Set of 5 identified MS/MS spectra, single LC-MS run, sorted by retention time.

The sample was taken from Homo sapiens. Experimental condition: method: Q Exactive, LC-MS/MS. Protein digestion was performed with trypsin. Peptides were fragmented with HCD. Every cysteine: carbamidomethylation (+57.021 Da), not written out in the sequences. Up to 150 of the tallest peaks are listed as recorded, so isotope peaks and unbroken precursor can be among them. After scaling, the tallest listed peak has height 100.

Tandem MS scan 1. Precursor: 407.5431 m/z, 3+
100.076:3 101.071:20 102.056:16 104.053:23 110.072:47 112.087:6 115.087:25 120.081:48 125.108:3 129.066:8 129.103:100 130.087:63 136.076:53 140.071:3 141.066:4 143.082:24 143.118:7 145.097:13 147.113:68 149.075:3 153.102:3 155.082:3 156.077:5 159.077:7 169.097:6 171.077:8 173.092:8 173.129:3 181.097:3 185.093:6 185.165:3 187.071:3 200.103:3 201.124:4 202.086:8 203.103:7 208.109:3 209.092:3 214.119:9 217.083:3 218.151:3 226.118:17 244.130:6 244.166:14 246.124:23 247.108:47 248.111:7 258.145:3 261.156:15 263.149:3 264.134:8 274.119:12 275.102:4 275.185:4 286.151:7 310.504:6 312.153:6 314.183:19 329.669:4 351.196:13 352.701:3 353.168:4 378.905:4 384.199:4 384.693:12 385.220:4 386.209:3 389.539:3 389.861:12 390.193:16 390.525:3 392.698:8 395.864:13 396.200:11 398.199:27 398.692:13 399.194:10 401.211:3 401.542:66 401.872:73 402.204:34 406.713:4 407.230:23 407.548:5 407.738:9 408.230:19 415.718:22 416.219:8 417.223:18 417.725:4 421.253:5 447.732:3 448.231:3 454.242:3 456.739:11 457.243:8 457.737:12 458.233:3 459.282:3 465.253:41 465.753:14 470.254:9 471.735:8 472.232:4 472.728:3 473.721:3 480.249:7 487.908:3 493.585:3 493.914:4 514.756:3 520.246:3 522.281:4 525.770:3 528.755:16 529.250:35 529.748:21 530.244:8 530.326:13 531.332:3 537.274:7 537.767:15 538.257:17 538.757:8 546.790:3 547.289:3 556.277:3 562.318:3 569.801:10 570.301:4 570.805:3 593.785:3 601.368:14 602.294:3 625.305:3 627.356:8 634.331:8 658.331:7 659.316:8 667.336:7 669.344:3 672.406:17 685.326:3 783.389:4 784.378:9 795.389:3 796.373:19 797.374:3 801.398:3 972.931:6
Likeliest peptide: QYVERHFNK (confidence 99%)
Chemical formula: C55H81N17O15
Species: Homo sapiens
Neutral mass: 1219.607 Da
Explained peaks: 129.103 (y(1)-18), 401.872 (p-17^3), 147.113 (y(1)), 401.542 (p-18^3), 130.087 (y(1)-17), 136.076 (imm(Y)), 120.081 (imm(F)), 110.072 (imm(H)), 465.253 (y(7)^2), 529.250 (b(8)-17^2), 402.204 (p-17^3 M+1), 398.199 (b(6)-18^2), 415.718 (y(6)^2), 529.748 (b(8)-17^2 M+1), 101.071 (a(1)), 796.373 (b(6)-17), 102.056 (imm(E)), 528.755 (b(8)-18^2), 261.156 (y(2)), 465.753 (y(7)^2 M+1), 398.692 (b(6)-17^2), 351.196 (y(5)^2), 274.119 (b(2)-18), 456.739 (y(7)-17^2), 399.194 (b(6)-17^2 M+1), 457.243 (y(7)-17^2 M+1), 264.134 (a(2)), 659.316 (b(5)-17), 416.219 (y(6)^2 M+1), 471.735 (b(7)-18^2), 286.151 (int ER), 658.331 (b(5)-18), 112.087 (imm(R-17)), 244.130 (y(2)-17), 310.504 (y(7)^3), 329.669 (b(5)-18^2), 275.102 (b(2)-17), 385.220 (int VER), 522.281 (int VERH), 795.389 (b(6)-18), 797.374 (b(6)-17 M+1), 520.246 (b(4))

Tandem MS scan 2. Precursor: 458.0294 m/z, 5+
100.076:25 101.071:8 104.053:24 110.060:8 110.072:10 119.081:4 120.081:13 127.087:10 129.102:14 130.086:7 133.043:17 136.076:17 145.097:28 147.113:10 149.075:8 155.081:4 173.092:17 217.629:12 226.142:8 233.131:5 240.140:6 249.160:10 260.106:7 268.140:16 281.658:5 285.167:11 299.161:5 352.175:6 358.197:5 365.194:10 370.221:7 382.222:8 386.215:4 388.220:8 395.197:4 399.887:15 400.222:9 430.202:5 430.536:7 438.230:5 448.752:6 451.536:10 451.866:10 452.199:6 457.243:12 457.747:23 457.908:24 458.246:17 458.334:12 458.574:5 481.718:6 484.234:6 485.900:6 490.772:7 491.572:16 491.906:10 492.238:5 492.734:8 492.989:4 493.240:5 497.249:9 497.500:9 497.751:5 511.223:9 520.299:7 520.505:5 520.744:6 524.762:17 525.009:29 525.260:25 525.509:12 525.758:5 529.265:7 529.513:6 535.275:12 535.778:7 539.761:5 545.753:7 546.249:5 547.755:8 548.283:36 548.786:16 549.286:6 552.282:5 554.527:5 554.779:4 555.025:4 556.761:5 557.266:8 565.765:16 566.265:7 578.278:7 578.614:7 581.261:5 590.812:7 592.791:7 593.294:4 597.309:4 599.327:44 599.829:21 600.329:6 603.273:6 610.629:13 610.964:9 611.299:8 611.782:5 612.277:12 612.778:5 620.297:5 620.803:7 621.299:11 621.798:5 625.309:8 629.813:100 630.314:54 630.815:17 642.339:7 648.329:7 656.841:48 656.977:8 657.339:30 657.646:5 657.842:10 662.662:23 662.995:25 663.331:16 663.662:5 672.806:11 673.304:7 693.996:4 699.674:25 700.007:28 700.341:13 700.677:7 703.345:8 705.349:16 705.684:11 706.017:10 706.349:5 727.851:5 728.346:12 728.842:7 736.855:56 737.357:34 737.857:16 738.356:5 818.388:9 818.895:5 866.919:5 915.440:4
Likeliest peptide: ATQRPPYCDGTHRSERVQK (confidence 99%)
Chemical formula: C94H152N34O31S
Species: Homo sapiens
Neutral mass: 2285.111 Da
Explained peaks: 736.855 (y(12)^2), 656.841 (y(11)^2), 599.327 (y(10)^2), 737.357 (y(12)^2 M+1), 657.339 (y(11)^2 M+1), 145.097 (a(2)), 662.995 (y(16)^3 M+1), 662.662 (y(16)^3), 599.829 (y(10)^2 M+1), 136.076 (imm(Y)), 173.092 (b(2)), 133.043 (imm(C(cam))), 663.331 (y(16)^3 M+2), 705.349 (y(17)^3), 737.857 (y(12)^2 M+2), 491.572 (y(12)^3), 399.887 (y(10)^3), 129.102 (y(1)-18), 610.629 (y(15)^3), 728.346 (y(12)-17^2), 705.684 (y(17)^3 M+1), 147.113 (y(1)), 491.906 (y(12)^3 M+1), 110.072 (imm(H)), 365.194 (y(6)-17^2), 657.842 (y(11)^2 M+2), 706.017 (y(17)^3 M+2), 818.388 (y(13)^2), 610.964 (y(15)^3 M+1), 400.222 (y(10)^3 M+1), 101.071 (imm(Q)), 382.222 (int QRP), 611.299 (y(15)^3 M+2), 648.329 (y(11)-17^2), 578.278 (y(14)^3), 578.614 (y(14)^3 M+1), 130.086 (y(1)-17), 728.842 (y(12)-17^2 M+1), 590.812 (y(10)-17^2), 600.329 (y(10)^2 M+2), 438.230 (y(11)^3), 727.851 (y(12)-18^2), 663.662 (y(16)^3 M+3), 866.919 (y(14)^2), 818.895 (y(13)^2 M+1), 706.349 (y(17)^3 M+3), 492.238 (y(12)^3 M+2), 738.356 (y(12)^2 M+3), 386.215 (int TQR), 155.081 (b(2)-18), 915.440 (y(15)^2)

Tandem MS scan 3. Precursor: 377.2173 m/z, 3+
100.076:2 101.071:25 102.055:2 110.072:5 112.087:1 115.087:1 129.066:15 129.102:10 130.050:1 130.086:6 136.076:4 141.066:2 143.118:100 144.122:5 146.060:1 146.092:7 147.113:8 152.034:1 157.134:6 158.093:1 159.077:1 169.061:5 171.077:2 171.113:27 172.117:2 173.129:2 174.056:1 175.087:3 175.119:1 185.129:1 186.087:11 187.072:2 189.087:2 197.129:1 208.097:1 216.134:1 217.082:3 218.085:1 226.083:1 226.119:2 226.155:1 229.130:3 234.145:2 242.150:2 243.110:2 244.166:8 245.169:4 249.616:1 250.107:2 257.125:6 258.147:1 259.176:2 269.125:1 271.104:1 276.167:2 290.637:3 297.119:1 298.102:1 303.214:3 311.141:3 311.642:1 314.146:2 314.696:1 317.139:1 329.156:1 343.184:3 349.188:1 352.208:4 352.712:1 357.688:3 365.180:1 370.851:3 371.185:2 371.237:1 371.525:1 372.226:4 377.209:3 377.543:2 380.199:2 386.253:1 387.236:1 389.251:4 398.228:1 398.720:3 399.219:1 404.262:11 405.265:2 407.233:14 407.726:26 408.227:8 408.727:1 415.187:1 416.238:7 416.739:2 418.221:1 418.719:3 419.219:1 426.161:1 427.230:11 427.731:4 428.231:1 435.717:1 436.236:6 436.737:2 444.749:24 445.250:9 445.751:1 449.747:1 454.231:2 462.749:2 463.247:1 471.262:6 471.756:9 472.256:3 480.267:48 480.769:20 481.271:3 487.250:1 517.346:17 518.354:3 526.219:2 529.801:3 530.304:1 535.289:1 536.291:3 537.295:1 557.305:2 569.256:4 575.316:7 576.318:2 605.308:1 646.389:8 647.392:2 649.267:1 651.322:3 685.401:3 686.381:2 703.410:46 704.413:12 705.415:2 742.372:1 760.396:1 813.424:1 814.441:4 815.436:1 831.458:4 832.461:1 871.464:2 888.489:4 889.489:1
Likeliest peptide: AVAGQGELTRK (confidence 99%)
Chemical formula: C47H84N16O16
Species: Homo sapiens
Neutral mass: 1128.630 Da
Explained peaks: 143.118 (a(2)), 480.267 (y(9)^2), 703.410 (y(6)), 171.113 (b(2)), 407.726 (y(7)-17^2), 101.071 (imm(Q)), 444.749 (y(8)^2), 480.769 (y(9)^2 M+1), 517.346 (y(4)), 129.066 (int AG), 407.233 (y(7)-18^2), 704.413 (y(6) M+1), 186.087 (int GQ), 427.230 (b(5)), 404.262 (y(3)), 129.102 (y(1)-18), 471.756 (y(9)-17^2), 445.250 (y(8)^2 M+1), 147.113 (y(1)), 646.389 (y(5)), 408.227 (y(7)-17^2 M+1), 416.238 (y(7)^2), 436.236 (y(8)-17^2), 130.086 (y(1)-17), 471.262 (y(9)-18^2), 257.125 (int AGQ), 144.122 (a(2) M+1), 169.061 (int GE-18), 352.208 (y(6)^2), 888.489 (y(8)), 814.441 (y(7)-17), 481.271 (y(9)^2 M+2), 303.214 (y(2)), 472.256 (y(9)-17^2 M+1), 518.354 (y(4) M+1), 685.401 (y(6)-18), 529.801 (y(10)^2), 102.055 (imm(E)), 686.381 (y(6)-17), 314.146 (int AGQG), 705.415 (y(6) M+2), 416.739 (y(7)^2 M+1), 647.392 (y(5) M+1), 243.110 (int GQG), 436.737 (y(8)-17^2 M+1), 172.117 (b(2) M+1), 187.072 (int GE), 405.265 (y(3) M+1), 259.176 (y(4)^2), 871.464 (y(8)-17), 242.150 (b(3)), 445.751 (y(8)^2 M+2), 408.727 (y(7)-17^2 M+2), 314.696 (y(5)-18^2), 530.304 (y(10)^2 M+1), 428.231 (b(5) M+1), 889.489 (y(8) M+1), 387.236 (y(3)-17), 158.093 (int GQ-28), 352.712 (y(6)^2 M+1), 112.087 (imm(R-17)), 386.253 (y(3)-18), 159.077 (int GE-28)

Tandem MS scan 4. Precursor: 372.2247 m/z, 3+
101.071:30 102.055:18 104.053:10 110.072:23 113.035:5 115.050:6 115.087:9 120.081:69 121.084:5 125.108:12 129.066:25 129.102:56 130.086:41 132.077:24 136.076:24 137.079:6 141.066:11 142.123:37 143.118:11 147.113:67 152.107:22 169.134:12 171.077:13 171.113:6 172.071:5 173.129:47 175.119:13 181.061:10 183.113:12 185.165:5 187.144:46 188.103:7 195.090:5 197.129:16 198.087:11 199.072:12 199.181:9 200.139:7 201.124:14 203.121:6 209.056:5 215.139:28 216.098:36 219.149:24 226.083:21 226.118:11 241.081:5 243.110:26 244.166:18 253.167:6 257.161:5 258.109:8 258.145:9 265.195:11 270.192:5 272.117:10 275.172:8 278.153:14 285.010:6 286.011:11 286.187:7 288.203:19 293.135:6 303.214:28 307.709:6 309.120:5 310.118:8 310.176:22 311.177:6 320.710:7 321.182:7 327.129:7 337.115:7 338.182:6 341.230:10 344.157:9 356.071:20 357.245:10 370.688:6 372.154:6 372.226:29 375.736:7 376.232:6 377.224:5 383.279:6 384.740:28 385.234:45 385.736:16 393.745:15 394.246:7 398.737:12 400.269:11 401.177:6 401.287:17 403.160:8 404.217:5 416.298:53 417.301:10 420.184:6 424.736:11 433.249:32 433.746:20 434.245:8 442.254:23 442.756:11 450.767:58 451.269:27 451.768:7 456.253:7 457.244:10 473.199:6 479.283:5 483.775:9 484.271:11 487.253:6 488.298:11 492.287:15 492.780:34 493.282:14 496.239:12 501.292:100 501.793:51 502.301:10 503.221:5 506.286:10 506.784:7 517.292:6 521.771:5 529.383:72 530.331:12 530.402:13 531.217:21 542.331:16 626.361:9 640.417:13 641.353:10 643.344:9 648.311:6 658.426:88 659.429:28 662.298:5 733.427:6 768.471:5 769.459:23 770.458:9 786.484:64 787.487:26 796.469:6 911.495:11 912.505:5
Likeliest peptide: LTNQELLRK (confidence 99%)
Chemical formula: C48H87N15O15
Species: Homo sapiens
Neutral mass: 1113.652 Da
Explained peaks: 501.292 (y(8)^2), 658.426 (y(5)), 529.383 (y(4)), 147.113 (y(1)), 786.484 (y(6)), 450.767 (y(7)^2), 129.102 (y(1)-18), 416.298 (y(3)), 501.793 (y(8)^2 M+1), 187.144 (a(2)), 385.234 (y(6)-17^2), 130.086 (y(1)-17), 216.098 (int TN), 492.780 (y(8)-17^2), 101.071 (imm(Q)), 372.226 (p^3), 303.214 (y(2)), 384.740 (y(6)-18^2), 659.429 (y(5) M+1), 215.139 (b(2)), 451.269 (y(7)^2 M+1), 243.110 (int NQ), 787.487 (y(6) M+1), 442.254 (y(7)-17^2), 769.459 (y(6)-17), 102.055 (imm(E)), 197.129 (b(2)-18), 385.736 (y(6)-17^2 M+1), 492.287 (y(8)-18^2), 393.745 (y(6)^2), 493.282 (y(8)-17^2 M+1), 640.417 (y(5)-18), 198.087 (int TN-18), 442.756 (y(7)-17^2 M+1), 265.195 (y(4)^2), 457.244 (b(4)), 417.301 (y(3) M+1), 770.458 (y(6)-17 M+1), 344.157 (int TNQ), 258.109 (int QE), 188.103 (int TN-28), 200.139 (y(3)-17^2), 451.768 (y(7)^2 M+2), 394.246 (y(6)^2 M+1), 320.710 (y(5)-18^2), 286.187 (y(2)-17), 473.199 (int TNQE), 383.279 (int LLR), 372.154 (int NQE), 270.192 (int LR), 768.471 (y(6)-18)

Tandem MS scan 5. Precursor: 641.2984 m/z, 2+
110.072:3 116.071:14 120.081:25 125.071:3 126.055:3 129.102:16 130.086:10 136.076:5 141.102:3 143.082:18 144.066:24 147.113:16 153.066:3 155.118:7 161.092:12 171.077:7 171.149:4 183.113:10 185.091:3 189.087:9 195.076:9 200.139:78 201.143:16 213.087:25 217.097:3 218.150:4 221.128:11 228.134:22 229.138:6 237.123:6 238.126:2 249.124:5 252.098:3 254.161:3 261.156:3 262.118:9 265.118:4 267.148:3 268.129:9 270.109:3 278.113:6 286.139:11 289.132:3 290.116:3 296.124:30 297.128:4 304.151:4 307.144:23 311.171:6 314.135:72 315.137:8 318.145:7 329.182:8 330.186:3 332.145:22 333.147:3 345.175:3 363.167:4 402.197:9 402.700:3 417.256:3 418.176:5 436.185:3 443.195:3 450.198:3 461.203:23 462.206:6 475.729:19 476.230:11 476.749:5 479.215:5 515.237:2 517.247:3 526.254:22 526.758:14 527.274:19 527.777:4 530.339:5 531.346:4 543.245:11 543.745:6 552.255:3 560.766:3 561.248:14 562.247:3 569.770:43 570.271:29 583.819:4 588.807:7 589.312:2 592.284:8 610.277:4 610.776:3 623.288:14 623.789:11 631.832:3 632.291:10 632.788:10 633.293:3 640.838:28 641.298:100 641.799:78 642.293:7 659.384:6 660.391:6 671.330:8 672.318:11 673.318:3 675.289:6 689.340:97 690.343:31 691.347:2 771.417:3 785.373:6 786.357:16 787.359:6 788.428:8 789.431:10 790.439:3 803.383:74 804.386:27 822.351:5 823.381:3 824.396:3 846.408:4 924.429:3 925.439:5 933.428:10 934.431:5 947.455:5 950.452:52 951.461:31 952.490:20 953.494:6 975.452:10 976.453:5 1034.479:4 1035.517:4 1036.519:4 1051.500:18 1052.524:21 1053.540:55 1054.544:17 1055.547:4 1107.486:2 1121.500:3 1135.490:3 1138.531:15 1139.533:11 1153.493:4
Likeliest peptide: (ac)-TSTFNPRECK (confidence 99%)
Chemical formula: C53H84N16O19S
Species: Homo sapiens
Neutral mass: 1280.582 Da
Explained peaks: 641.298 (p^2), 689.340 (y(5)), 641.799 (p^2 M+1), 803.383 (y(6)), 314.135 (b(3)-18), 950.452 (y(7)), 569.770 (y(9)^2), 951.461 (y(7) M+1), 690.343 (y(5) M+1), 570.271 (y(9)^2 M+1), 804.386 (y(6) M+1), 213.087 (b(2)-18), 120.081 (imm(F)), 144.066 (b(1)), 461.203 (b(4)-18), 307.144 (y(2)), 332.145 (b(3)), 526.254 (y(8)^2), 475.729 (y(7)^2), 1051.500 (y(8)), 147.113 (y(1)), 129.102 (y(1)-18), 786.357 (y(6)-17), 1138.531 (y(9)), 526.758 (y(8)^2 M+1), 116.071 (a(1)), 161.092 (int ST-28), 476.230 (y(7)^2 M+1), 672.318 (y(5)-17), 1139.533 (y(9) M+1), 221.128 (int TF-28), 632.788 (p-17^2), 933.428 (y(7)-17), 632.291 (p-18^2), 130.086 (y(1)-17), 975.452 (b(8)), 262.118 (int FN), 189.087 (int ST), 402.197 (y(6)^2), 315.137 (b(3)-18 M+1), 671.330 (y(5)-18), 592.284 (y(4)), 171.077 (int ST-18), 785.373 (y(6)-18), 787.359 (y(6)-17 M+1), 462.206 (b(4)-18 M+1), 976.453 (b(8) M+1), 947.455 (a(8)), 249.124 (int TF), 479.215 (b(4)), 418.176 (y(3)-18), 934.431 (y(7)-17 M+1), 846.408 (b(7)), 1034.479 (y(8)-17), 363.167 (int TFN), 304.151 (a(3)), 1135.490 (b(9)), 402.700 (y(6)^2 M+1), 345.175 (y(5)^2), 450.198 (int STFN), 633.293 (p-17^2 M+1), 436.185 (y(3)), 290.116 (y(2)-17), 254.161 (int PR), 673.318 (y(5)-17 M+1), 560.766 (y(9)-18^2), 1121.500 (y(9)-17), 289.132 (y(2)-18), 333.147 (b(3) M+1), 517.247 (y(8)-18^2), 691.347 (y(5) M+2), 1107.486 (a(9))
Probably co-isolated: NITYEELRNK (2+, m/z 640.34): 228.134 (b(2)), 261.156 (y(2)), 329.182 (b(3)), 417.256 (y(3)), 530.339 (y(4)), 659.384 (y(5)), 788.428 (y(6))